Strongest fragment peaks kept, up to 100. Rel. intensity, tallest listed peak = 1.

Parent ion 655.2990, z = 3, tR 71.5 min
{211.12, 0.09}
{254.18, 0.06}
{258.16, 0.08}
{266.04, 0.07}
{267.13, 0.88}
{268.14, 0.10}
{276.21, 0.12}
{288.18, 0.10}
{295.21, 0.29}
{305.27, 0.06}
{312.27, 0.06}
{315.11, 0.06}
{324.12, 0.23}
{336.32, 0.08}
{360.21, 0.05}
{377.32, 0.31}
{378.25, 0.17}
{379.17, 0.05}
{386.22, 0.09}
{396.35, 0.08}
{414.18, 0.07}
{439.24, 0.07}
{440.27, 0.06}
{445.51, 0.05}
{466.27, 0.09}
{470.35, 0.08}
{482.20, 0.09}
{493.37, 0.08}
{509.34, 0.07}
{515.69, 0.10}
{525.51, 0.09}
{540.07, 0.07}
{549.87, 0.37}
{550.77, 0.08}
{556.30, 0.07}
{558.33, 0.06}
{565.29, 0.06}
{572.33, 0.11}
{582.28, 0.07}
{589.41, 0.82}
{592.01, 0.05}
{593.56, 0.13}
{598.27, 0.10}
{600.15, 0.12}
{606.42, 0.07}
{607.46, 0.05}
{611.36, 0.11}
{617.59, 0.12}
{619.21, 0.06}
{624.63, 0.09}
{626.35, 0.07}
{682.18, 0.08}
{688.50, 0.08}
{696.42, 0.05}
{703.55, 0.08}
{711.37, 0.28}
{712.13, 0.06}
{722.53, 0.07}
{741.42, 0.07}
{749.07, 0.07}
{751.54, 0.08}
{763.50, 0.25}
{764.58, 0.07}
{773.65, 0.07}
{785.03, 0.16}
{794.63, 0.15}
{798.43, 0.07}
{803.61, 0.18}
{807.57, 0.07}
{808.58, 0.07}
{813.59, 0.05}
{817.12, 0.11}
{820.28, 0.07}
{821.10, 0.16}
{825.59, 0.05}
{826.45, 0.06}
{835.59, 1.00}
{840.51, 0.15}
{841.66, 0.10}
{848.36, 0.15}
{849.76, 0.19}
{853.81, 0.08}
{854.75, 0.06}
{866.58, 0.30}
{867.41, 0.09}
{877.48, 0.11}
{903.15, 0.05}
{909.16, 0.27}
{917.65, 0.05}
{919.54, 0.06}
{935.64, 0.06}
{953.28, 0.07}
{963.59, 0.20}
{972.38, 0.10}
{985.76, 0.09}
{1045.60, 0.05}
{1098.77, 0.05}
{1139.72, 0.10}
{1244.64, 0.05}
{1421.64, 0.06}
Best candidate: no peptide assigned
Precursor neutral mass: 1962.875 Da

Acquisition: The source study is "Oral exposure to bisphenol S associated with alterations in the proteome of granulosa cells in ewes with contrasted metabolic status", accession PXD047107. Species of origin: Ovis aries. Digestion enzyme: trypsin. Spectra from LTQ Orbitrap Velos. Low-resolution MS/MS; allow 0.5 m/z on fragment masses.